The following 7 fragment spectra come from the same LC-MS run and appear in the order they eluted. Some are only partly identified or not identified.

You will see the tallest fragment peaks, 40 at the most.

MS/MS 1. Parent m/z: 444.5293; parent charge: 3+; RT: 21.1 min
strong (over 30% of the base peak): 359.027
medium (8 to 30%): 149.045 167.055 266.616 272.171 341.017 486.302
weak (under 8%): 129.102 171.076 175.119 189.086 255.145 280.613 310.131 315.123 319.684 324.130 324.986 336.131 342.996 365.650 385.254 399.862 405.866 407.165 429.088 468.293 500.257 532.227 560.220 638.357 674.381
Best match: S[+79.9663]EHSHSTTLPR
Reliability: 55%
Other candidates: SEHS[+79.9663]HSTTLPR [40%]
The peaks do not settle the modification site.
Measured neutral mass: 1330.566 Da
Peak labels (top candidate): y1 at 175.119, y2-17 at 255.145, y2 at 272.171, b5-98^2 at 280.613, b6-98^2 at 324.130, b3-98 at 336.131, y3 at 385.254, y4-18 at 468.293, y4 at 486.302, b5-98 at 560.220, y6 at 674.381

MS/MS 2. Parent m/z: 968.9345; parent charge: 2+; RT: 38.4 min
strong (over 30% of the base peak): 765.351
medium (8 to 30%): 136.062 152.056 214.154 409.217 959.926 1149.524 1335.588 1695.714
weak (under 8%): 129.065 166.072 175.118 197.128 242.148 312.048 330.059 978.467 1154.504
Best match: QISGTDGEGNNVPSGDFSR
Reliability: 90%
Modified residues: none | Measured neutral mass: 1935.854 Da
Peak labels: y1 at 175.118, internal VP at 197.128, a2 at 214.154, b2 at 242.148, y3 at 409.217, y7 at 765.351, parent-18^2 at 959.926, y9 at 978.467, y11 at 1149.524, b12-18 at 1154.504, y13 at 1335.588, y17 at 1695.714

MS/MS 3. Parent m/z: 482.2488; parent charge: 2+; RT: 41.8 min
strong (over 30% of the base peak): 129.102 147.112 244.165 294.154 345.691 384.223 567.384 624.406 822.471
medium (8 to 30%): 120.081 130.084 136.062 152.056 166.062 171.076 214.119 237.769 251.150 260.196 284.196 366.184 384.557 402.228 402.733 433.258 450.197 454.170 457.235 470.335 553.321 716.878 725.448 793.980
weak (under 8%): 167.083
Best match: AS[+79.9663]TGPPLIK
Reliability: 99%
Modified residues: phosphorylation on S2 | Measured neutral mass: 962.483 Da
Peak labels: y1-18 at 129.102, y1-17 at 130.084, y1 at 147.112, y2 at 260.196, y5^2 at 284.196, parent-98^2 at 433.258, y4 at 470.335, y5 at 567.384, y6 at 624.406, y7 at 725.448

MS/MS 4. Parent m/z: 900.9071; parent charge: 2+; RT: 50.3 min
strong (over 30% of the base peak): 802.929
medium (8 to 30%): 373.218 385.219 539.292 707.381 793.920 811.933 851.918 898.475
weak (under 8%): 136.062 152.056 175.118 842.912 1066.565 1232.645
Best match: RIDFTPVS[+79.9663]PAPS[+79.9663]PTR
Reliability: 70%
Other candidates: RIDFT[+79.9663]PVSPAPS[+79.9663]PTR [20%]
The peaks do not settle the modification site.
Measured neutral mass: 1799.800 Da
Peak labels (top candidate): y1 at 175.118, y3 at 373.218, b3 at 385.219, y5-98 at 539.292, y7-98 at 707.381, parent-98^2 at 851.918, b8-98 at 898.475, b10-98 at 1066.565

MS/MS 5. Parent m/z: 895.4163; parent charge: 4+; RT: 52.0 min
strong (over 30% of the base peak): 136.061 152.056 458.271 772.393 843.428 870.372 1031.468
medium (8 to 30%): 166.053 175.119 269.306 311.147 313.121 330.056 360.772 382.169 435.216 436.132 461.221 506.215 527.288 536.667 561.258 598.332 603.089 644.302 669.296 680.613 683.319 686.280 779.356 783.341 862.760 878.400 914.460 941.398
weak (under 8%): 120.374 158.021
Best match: INKTS[+79.9663]PVTASDPAGPSYAAATLQASSAASSAS[+79.9663]PVSR
Reliability: 50%
Other candidates: INKTSPVTAS[+79.9663]DPAGPSYAAATLQASSAASSAS[+79.9663]PVSR [15%]; INKT[+79.9663]SPVTASDPAGPSYAAATLQASSAASSAS[+79.9663]PVSR [5%]; INKTSPVTASDPAGPSY[+79.9663]AAATLQASSAASSAS[+79.9663]PVSR [5%]
The peaks do not settle the modification site.
Measured neutral mass: 3577.636 Da
Peak labels (top candidate): y1 at 175.119, y4 at 458.271, b8^2 at 461.221, y5-98 at 527.288, y6-98 at 598.332, y8-98 at 772.393, y7 at 783.341, y9-98 at 843.428, y8 at 870.372, y10-98 at 914.460, y9 at 941.398

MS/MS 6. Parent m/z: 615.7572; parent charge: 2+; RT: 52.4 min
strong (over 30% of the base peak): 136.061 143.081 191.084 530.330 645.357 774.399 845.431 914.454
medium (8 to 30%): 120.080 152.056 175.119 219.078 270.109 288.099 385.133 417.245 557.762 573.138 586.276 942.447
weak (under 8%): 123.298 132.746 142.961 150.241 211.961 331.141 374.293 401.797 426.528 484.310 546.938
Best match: SMS[+79.9663]AEDLLER
Reliability: 98%
Modified residues: phosphorylation on S3 | Measured neutral mass: 1229.500 Da
Peak labels: y1 at 175.119, a2 at 191.084, b2 at 219.078, b3-98 at 288.099, y3 at 417.245, y4 at 530.330, y5 at 645.357, y6 at 774.399, y7 at 845.431, y8-98 at 914.454

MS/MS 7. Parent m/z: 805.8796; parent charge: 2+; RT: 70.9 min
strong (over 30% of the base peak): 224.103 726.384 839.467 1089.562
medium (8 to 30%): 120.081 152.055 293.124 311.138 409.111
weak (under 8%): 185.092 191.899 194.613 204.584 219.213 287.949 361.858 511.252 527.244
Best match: S[+79.9663]PGSISYLPSFFTK
Reliability: 70%
Other candidates: SPGS[+79.9663]ISYLPSFFTK [15%]
The peaks do not settle the modification site.
Measured neutral mass: 1609.745 Da
Peak labels (top candidate): imm F at 120.081, internal PS at 185.092, b3-98 at 224.103, b4-98 at 311.138, b4 at 409.111, b6-98 at 511.252, y6 at 726.384, y7 at 839.467, y9 at 1089.562

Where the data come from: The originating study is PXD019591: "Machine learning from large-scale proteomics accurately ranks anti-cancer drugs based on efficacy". The sample was sourced from Homo sapiens. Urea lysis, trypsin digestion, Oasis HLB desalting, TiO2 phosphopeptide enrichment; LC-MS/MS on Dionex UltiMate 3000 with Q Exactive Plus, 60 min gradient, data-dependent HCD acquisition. Sample conditions: material: cancer cell line. Protein cleavage by trypsin. The instrument was Q Exactive Plus.